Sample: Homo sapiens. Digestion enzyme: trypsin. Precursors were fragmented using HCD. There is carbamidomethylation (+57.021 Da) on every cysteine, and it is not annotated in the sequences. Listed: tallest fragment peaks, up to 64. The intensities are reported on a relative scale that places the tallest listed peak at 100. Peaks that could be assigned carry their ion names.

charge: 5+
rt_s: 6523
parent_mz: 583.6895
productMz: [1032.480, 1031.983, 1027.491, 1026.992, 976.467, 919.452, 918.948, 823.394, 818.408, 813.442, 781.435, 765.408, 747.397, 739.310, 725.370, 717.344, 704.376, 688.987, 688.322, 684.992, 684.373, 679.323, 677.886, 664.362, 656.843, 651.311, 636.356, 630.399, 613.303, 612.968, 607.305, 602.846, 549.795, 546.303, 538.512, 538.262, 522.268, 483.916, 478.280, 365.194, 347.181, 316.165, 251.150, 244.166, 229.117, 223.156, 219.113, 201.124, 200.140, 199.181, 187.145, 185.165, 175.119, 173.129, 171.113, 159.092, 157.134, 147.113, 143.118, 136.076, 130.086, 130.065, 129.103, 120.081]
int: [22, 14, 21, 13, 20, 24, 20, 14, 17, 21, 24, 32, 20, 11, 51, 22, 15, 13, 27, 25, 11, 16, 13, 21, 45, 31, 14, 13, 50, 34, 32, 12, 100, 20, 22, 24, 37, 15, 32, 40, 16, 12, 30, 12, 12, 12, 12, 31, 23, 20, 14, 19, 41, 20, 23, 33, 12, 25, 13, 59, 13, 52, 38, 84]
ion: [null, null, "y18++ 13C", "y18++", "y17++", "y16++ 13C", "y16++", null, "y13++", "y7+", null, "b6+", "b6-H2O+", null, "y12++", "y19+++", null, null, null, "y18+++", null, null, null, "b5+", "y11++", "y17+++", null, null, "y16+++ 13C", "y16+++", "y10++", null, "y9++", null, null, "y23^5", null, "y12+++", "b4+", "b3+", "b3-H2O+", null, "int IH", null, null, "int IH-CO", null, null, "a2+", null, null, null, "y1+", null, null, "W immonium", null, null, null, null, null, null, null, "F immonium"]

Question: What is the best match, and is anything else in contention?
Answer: NIHLWTPTDGGSWHVDQ(deam)RPFVGHTR (prob. 0.99)